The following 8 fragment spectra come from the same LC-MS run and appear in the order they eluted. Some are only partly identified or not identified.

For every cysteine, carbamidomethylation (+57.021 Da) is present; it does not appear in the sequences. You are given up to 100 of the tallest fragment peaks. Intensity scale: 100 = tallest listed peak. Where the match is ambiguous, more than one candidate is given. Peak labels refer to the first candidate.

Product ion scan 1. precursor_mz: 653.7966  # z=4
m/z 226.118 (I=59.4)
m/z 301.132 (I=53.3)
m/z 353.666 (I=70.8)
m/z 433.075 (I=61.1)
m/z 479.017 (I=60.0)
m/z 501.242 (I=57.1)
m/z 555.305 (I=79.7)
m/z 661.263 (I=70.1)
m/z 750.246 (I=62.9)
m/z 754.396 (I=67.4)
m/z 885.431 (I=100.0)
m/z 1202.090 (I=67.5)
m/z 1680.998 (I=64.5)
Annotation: 555.305 (y4), 754.396 (y6 +AQ), 885.431 (y7 +M), 501.242 (b4), 661.263 (b5 +C), 226.118 (int. PQ)
Leading candidate: TRQDCPHPQCGAGVYMAQHKDR [toss-up]

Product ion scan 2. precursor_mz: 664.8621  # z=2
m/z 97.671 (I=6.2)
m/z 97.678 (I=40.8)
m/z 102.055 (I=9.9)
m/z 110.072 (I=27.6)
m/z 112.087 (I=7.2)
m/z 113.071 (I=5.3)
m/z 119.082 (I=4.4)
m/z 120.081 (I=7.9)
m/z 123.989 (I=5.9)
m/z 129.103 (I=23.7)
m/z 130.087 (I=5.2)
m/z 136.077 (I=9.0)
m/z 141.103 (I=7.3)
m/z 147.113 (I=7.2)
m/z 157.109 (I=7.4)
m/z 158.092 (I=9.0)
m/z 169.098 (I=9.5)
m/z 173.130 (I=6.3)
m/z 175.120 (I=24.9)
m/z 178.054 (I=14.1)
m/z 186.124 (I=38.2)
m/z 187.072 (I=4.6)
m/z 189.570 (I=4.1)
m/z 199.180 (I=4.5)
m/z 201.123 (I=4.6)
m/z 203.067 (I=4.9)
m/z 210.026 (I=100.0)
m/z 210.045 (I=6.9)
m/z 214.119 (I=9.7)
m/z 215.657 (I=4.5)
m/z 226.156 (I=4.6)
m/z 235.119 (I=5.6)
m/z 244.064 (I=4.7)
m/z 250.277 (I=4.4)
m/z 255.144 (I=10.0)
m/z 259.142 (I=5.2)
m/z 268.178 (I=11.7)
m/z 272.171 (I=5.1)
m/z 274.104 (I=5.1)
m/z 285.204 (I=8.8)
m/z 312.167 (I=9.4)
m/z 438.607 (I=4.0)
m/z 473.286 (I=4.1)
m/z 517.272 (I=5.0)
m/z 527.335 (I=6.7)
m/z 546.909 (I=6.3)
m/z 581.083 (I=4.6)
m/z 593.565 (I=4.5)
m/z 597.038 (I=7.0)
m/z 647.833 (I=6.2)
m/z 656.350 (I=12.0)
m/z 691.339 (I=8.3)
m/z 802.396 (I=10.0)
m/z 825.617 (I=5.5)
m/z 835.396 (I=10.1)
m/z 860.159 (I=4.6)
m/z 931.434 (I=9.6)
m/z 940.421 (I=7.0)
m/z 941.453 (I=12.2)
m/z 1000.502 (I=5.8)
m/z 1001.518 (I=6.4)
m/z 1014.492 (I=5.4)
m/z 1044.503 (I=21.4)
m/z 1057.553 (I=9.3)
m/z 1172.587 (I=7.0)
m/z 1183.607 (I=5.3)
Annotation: 175.120 (y1 +R), 272.171 (y2 +P), 802.396 (y6), 931.434 (y7 +E), 1044.503 (y8 +L), 285.204 (b2 +KR), 527.335 (b4 +LE), 1057.553 (b8), 157.109 (y1-18), 158.092 (y1-17), 255.144 (y2-17), 312.167 (y3-17), 1183.607 (y9-17), 268.178 (b2-17), 656.350 (precursor-17^2), 102.055 (immonium E), 112.087 (immonium R-17), 120.081 (immonium F), 136.077 (immonium Y)
Leading candidate: KRLEYFYGPR [near certain]

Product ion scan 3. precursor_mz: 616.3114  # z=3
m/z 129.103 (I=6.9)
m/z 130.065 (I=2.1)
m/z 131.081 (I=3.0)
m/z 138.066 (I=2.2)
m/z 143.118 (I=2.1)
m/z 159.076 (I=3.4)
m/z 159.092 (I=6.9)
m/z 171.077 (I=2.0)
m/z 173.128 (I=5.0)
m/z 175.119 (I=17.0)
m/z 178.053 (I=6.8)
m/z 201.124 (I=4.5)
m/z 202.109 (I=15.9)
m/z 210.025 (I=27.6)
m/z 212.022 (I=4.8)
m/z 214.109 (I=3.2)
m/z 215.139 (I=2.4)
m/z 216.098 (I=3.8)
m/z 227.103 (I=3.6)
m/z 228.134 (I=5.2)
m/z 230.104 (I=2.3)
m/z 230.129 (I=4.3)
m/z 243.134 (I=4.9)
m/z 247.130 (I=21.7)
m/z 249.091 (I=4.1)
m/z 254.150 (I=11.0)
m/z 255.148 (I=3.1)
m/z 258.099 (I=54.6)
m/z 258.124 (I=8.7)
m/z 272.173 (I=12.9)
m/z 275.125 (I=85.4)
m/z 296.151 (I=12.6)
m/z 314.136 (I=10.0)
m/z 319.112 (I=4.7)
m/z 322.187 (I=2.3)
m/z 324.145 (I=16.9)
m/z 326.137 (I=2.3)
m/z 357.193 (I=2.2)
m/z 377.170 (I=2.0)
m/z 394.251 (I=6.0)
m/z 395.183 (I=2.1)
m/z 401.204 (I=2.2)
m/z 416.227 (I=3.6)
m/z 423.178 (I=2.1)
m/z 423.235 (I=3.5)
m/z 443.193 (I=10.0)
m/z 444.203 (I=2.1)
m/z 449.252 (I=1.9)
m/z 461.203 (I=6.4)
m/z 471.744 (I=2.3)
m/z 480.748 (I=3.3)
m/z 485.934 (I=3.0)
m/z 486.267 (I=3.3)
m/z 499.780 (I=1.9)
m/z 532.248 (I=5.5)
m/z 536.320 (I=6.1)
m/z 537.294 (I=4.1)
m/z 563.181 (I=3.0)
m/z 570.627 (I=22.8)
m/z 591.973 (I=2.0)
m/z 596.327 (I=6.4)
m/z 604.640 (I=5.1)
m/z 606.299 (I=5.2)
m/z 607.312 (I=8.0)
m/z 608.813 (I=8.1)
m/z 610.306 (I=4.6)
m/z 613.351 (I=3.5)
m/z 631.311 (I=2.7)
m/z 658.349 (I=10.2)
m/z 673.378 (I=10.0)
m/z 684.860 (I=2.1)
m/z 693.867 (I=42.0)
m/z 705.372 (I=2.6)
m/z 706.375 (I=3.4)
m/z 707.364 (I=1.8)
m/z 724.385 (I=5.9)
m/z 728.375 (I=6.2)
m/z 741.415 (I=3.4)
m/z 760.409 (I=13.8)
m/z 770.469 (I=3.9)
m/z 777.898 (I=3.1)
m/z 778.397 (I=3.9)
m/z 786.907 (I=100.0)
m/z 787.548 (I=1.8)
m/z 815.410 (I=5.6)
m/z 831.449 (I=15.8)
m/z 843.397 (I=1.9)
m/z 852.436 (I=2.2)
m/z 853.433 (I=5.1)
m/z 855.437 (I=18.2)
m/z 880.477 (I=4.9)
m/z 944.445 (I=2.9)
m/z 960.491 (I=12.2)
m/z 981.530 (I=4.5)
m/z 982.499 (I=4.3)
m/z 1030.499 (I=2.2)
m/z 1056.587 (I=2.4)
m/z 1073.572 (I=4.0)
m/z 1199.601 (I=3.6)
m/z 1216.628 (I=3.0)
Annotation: 175.119 (y1 +R), 272.173 (y2 +P), 613.351 (y5 +GQR), 741.415 (y6 +Q), 449.252 (y8^2 +GV), 499.780 (y9^2 +T), 1216.628 (y11 +SM), 608.813 (y11^2), 658.349 (y12^2 +V), 693.867 (y13^2 +A), 786.907 (y14^2 +W), 855.437 (y15^2 +H), 570.627 (y15^3), 275.125 (b2 +HH), 138.066 (b2^2), 461.203 (b3 +W), 532.248 (b4 +A), 631.311 (b5 +V), 255.148 (y2-17), 596.327 (y5-17), 724.385 (y6-17), 880.477 (y8-17), 981.530 (y9-17), 1199.601 (y11-17), 684.860 (y13-18^2), 777.898 (y14-18^2), 778.397 (y14-17^2), 443.193 (b3-18), 247.130 (a2), 610.306 (precursor-18^3), 228.134 (int. VQ), 230.129 (int. WA-28), 258.124 (int. WA), 296.151 (int. HW-28), 324.145 (int. HW), 357.193 (int. WAV), 395.183 (int. HWA), 159.092 (immonium W)
Leading candidate: HHWAVSMTGVQGQRPR [near certain]
Looks chimeric with: GTLEASHLTFR (2+, m/z 616.33): 159.076 (b2), 322.187 (y2), 401.204 (b4), 423.235 (y3), 536.320 (y4), 673.378 (y5), 760.409 (y6), 831.449 (y7), 960.491 (y8), 1073.572 (y9)

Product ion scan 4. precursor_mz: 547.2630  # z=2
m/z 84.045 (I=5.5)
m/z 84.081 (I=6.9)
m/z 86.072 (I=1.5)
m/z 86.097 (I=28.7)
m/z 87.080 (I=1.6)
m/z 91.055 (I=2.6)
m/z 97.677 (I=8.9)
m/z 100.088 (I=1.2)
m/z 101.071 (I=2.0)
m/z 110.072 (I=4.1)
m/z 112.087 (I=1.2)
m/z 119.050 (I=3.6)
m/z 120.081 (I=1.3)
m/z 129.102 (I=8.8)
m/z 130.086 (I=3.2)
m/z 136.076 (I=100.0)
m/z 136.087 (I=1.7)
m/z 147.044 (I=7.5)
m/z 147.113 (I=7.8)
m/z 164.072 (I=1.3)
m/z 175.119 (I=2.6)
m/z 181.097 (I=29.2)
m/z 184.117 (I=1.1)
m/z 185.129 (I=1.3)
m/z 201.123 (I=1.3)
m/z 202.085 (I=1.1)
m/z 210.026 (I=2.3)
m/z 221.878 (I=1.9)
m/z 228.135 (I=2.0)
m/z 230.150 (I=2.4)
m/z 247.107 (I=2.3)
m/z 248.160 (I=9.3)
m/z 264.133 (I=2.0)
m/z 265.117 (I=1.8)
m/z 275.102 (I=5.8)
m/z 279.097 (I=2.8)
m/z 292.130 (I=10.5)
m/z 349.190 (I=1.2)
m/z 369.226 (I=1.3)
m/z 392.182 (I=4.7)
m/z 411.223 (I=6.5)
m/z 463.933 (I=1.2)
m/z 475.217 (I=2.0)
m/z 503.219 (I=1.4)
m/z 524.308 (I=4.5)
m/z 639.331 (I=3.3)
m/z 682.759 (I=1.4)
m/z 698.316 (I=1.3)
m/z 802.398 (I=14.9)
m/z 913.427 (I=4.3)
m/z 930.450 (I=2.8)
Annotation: 147.113 (y1 +K), 248.160 (y2 +T), 411.223 (y3 +Y), 524.308 (y4 +L), 639.331 (y5 +D), 802.398 (y6 +Y), 930.450 (y7 +Q), 292.130 (b2 +YQ), 129.102 (y1-18), 130.086 (y1-17), 230.150 (y2-18), 913.427 (y7-17), 275.102 (b2-17), 264.133 (a2), 247.107 (int. YT-18), 265.117 (int. YT), 279.097 (int. YD), 392.182 (int. YDL), 84.045 (immonium Q-17), 84.081 (immonium K-17), 86.097 (immonium L/I), 101.071 (immonium Q), 136.076 (immonium Y)
Leading candidate: YQYDLYTK [near certain]

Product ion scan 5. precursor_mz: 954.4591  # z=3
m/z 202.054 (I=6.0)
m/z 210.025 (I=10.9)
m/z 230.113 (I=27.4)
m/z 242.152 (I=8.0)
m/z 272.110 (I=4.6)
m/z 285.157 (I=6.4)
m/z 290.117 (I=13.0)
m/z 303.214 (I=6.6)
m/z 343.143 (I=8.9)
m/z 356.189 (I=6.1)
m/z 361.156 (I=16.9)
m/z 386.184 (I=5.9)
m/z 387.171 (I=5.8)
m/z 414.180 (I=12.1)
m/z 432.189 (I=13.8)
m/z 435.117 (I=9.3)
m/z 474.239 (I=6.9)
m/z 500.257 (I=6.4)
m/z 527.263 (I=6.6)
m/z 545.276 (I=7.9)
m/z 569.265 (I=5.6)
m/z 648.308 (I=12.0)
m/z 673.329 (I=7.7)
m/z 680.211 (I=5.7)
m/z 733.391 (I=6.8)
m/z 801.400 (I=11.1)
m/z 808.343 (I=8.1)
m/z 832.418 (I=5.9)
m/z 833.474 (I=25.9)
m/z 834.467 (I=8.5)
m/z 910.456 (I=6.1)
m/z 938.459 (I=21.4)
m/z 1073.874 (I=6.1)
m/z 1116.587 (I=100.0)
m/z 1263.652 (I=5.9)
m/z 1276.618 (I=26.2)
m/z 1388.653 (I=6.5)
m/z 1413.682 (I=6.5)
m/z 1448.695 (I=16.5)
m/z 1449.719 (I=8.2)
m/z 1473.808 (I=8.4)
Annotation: 303.214 (y2 +RK), 833.474 (y7), 1116.587 (y10 +PAD), 1276.618 (y11 +C), 1413.682 (y12 +H), 230.113 (b3 +AAS), 361.156 (b4 +M), 432.189 (b5 +A), 545.276 (b6 +L), 673.329 (b7 +Q), 801.400 (b8 +Q), 938.459 (b9 +H), 1448.695 (b14), 343.143 (b4-18), 414.180 (b5-18), 527.263 (b6-18), 910.456 (a9), 242.152 (int. LQ), 272.110 (int. ASM-18), 290.117 (int. ASM), 648.308 (int. PDINAH)
Leading candidate: AASMALQQHPDINAHCPADCSALVRK [very likely]

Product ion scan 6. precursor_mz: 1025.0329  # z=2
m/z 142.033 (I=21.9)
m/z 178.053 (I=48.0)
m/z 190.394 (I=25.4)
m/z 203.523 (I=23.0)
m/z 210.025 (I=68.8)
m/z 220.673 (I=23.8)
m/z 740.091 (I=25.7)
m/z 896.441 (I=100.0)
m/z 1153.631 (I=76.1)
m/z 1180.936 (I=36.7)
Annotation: 1153.631 (y10), 896.441 (b7)
Leading candidate: RLTCHLDVPSEVELQPR [toss-up]

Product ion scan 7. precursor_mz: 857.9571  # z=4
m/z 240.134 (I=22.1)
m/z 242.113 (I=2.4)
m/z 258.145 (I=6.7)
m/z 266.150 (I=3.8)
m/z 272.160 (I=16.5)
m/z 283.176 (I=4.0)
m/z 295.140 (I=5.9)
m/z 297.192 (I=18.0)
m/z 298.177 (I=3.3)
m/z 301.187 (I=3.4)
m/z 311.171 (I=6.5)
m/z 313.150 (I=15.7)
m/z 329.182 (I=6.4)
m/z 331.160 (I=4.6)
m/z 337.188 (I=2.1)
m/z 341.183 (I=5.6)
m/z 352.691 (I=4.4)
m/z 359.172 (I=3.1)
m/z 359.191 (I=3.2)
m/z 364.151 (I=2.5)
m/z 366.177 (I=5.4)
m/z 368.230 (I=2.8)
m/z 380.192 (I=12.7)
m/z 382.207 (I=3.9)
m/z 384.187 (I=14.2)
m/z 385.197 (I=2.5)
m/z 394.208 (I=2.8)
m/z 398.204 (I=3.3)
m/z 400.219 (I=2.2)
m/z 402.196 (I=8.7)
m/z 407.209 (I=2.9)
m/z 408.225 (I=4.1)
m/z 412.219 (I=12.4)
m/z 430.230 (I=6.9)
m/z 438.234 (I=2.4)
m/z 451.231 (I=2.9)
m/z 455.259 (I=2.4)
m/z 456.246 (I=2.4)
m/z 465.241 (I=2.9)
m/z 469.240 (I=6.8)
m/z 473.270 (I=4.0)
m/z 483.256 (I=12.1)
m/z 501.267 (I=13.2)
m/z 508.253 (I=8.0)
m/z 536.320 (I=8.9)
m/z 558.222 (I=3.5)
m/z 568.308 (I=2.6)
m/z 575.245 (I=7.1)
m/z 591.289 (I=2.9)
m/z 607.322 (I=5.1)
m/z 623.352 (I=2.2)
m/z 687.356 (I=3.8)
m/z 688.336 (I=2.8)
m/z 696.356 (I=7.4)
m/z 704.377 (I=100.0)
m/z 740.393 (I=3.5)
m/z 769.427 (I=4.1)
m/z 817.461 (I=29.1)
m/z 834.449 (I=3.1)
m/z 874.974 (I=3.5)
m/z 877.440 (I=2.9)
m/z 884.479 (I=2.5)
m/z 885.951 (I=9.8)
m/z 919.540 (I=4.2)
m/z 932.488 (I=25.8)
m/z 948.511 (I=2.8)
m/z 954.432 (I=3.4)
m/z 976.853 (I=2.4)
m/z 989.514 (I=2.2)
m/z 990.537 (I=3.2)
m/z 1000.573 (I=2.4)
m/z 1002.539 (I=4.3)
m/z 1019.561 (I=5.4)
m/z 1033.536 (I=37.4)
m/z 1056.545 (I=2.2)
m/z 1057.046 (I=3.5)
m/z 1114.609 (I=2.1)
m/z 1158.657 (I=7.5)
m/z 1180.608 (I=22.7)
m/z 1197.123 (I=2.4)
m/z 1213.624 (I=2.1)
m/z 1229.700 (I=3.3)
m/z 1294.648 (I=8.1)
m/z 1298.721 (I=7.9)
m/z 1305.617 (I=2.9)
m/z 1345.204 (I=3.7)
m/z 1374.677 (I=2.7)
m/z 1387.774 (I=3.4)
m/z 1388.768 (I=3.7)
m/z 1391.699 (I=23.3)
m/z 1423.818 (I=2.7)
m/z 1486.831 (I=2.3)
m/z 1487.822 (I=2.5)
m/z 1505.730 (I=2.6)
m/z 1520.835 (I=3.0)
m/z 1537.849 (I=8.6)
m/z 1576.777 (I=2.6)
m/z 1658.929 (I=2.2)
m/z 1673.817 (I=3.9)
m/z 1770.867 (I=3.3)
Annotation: 407.209 (y3 +TMR), 508.253 (y4 +T), 607.322 (y5 +V), 704.377 (y6 +P), 352.691 (y6^2), 817.461 (y7 +I), 932.488 (y8 +D), 1033.536 (y9 +T), 1180.608 (y10 +F), 1294.648 (y11 +N), 1391.699 (y12 +P), 696.356 (y12^2), 1505.730 (y13 +N), 1576.777 (y14 +A), 1673.817 (y15 +P), 1770.867 (y16 +P), 885.951 (y16^2), 1197.123 (y23^2), 1345.204 (y26^2 +PAK), 976.853 (y29^3 +PAA), 272.160 (b3 +TAV), 359.191 (b4 +S), 430.230 (b5 +A), 501.267 (b6 +A), 740.393 (b9 +PAA), 1658.929 (b19), 1019.561 (b23^2), 687.356 (y6-17), 1374.677 (y12-17), 877.440 (y16-17^2), 341.183 (b4-18), 412.219 (b5-18), 483.256 (b6-18), 473.270 (a6), 240.134 (int. AAP), 258.145 (int. AVS), 266.150 (int. PAP), 297.192 (int. PAK), 298.177 (int. PVT), 311.171 (int. AAPA), 329.182 (int. AVSA), 337.188 (int. PAAP), 359.172 (int. PNF), 364.151 (int. FTD), 368.230 (int. APAK), 380.192 (int. PPAN), 408.225 (int. PAAPA), 455.259 (int. PAKGT), 536.320 (int. PAAPAK), 575.245 (int. PNFTD), 591.289 (int. PPANPN)
Leading candidate: TAVSAAPAAPAKPAPAKGTPPANPNFTDIPVTTMR [near certain]

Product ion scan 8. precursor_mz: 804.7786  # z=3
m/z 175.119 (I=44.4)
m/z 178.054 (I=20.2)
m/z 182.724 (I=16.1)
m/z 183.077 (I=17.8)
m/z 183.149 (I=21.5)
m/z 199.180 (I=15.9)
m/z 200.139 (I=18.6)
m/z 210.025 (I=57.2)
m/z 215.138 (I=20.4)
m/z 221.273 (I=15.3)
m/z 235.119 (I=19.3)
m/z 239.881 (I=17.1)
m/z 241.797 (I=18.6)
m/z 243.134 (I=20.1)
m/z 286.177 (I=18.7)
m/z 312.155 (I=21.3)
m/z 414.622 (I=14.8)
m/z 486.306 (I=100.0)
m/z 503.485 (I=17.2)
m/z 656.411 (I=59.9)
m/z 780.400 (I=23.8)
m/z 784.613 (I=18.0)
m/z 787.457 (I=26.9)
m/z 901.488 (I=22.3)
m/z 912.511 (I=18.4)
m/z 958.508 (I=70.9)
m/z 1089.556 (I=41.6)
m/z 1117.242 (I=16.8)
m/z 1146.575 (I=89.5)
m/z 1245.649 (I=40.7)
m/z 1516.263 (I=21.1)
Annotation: 175.119 (y1 +R), 486.306 (y4 +PIT), 656.411 (y6 +GI), 787.457 (y7 +M), 901.488 (y8 +N), 958.508 (y9 +G), 1089.556 (y10 +M), 1146.575 (y11 +G), 1245.649 (y12 +V), 912.511 (b8), 183.077 (b2-18), 286.177 (a3), 215.138 (int. IT)
Leading candidate: [Acetyl]-SAIKRSLNVGVVGMGNMGIPITR [very likely]

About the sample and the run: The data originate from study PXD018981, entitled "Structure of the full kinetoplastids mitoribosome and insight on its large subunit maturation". Organisms in this study: Leishmania tarentolae and Trypanosoma cruzi cruzi. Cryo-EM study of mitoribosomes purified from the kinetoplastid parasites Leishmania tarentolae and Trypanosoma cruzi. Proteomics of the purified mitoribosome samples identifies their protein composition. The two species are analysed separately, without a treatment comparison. Proteins were cut into peptides with trypsin. These are HCD spectra acquired on Q Exactive.